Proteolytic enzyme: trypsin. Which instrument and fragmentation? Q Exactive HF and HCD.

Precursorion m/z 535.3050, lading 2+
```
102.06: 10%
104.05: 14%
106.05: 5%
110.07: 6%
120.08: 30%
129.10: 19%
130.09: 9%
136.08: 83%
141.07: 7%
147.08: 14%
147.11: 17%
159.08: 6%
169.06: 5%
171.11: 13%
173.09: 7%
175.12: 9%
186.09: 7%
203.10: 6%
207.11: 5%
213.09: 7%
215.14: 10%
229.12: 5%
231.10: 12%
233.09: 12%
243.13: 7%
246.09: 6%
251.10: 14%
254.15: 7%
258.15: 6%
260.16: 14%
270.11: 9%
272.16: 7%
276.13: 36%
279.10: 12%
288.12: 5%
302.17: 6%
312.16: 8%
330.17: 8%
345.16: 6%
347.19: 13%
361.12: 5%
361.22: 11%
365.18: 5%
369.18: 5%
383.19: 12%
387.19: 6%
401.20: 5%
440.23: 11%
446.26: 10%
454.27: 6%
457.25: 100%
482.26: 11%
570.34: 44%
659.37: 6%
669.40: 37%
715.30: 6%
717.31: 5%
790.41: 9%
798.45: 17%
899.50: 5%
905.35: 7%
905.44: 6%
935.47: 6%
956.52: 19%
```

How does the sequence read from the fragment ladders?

Precursor at m/z 535.3050 and 2+, hence neutral mass 1068.595 Da.

y ladder (C-terminus first), start = water + proton (19.018):
y1 175.12: +156.10 = R
y 457.25: +282.13 = a gap, not read here
y 570.34: +113.09 = L/I
y 669.40: +99.06 = V
y 798.45: +129.05 = E
y 899.50: +101.05 = T
y 956.52: +57.02 = G
The gap from the last y ion to the whole peptide (MH+) is 113.08, which corresponds to L/I

In the b series, reading runs from the N-terminus and begins at a proton (1.007):
b2 171.11: +170.10 = tentatively A + V, or G + L/I, order unknown
b3 272.16: +101.05 = T
b4 401.20: +129.04 = E

These steps get as far as LGTEVL<282.13>R, leaving the gaps open. L = Leu or Ile.

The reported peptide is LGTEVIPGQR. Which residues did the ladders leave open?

The gap of 282.13 is PGQ, calculated 282.133.
Whole peptide: calculated 1068.593 Da, measured 1068.595.

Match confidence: 99%
Annotated peaks:
ion	m/z
imm E	102.06
b2	171.11
y1	175.12
b3-H2O	254.15
int(GTE-H2O)	270.11
b3	272.16
int(GTE)	288.12
int(TEV-H2O)	312.16
int(TEV)	330.17
b4-H2O	383.19
int(GTEV)	387.19
b4	401.20
y4-NH3	440.23
y4	457.25
b5-H2O	482.26
y5	570.34
y6	669.40
y7	798.45
y8	899.50
y9	956.52